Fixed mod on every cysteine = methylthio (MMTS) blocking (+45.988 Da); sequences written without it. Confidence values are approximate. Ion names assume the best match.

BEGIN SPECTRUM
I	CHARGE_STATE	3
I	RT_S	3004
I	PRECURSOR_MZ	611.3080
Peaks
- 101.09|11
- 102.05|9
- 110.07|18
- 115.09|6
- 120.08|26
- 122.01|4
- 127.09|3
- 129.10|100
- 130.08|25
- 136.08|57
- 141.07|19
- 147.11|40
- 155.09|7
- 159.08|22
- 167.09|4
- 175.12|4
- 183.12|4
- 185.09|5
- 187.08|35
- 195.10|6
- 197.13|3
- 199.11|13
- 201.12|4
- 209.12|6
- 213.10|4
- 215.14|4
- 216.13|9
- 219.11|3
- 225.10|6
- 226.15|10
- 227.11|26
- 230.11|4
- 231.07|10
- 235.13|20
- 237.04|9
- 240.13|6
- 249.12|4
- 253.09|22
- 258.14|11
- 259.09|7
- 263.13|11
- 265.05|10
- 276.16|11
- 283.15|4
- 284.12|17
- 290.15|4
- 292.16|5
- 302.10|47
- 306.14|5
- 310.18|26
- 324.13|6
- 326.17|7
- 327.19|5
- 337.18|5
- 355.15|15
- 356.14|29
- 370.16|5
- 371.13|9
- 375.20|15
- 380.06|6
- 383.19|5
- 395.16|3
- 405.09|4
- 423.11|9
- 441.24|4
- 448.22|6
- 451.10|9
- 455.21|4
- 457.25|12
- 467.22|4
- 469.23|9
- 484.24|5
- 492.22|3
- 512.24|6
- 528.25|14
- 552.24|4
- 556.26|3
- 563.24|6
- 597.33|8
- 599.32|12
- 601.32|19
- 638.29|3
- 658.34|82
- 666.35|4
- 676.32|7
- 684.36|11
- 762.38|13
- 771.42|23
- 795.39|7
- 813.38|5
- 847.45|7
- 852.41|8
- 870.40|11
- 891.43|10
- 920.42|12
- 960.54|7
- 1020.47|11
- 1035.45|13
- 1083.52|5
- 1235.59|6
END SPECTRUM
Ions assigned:
147.11 y1 +K
310.18 y2 +Y
457.25 y3 +F
599.32 y5 +AA
762.38 y6 +Y
891.43 y7 +E
1020.47 y8 +E
1235.59 y10 +SK
852.41 y14^2+
484.24 b4
597.33 b5 +I
684.36 b6 +S
129.10 y1-18
130.08 y1-17
337.18 b3-18
467.22 b4-17
666.35 b6-18
290.15 int. AAF
306.14 int. YAA
356.14 int. PEE
469.23 int. PEEI
556.26 int. PEEIS
120.08 imm. F
136.08 imm. Y
Putative IDs:
1) KPEEISKEEYAAFYK | high, 99%
Modifications: none
Chemical formula: C85H126N18O27
Theoretical neutral mass: 1830.9040 Da
Mass error: -1.0 ppm
Backbone bonds with an ion: 11 of 14
Order taken from the database: P2-E4
Apparently also in the isolation window: DHASVQLNVGHLDESGR, charge 3, m/z 611.97; its peaks: y1 175.12, b2 253.09, b3 324.13, y4 448.22, y5 563.24, b6 638.29, y6 676.32, y7 813.38, y8 870.40, y10 1083.52

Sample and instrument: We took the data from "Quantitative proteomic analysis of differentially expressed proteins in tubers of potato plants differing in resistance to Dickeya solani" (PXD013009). Sampled organism(s): Solanum tuberosum. The sample: material: tuber tissue. Digest: trypsin. These spectra were measured on Q Exactive.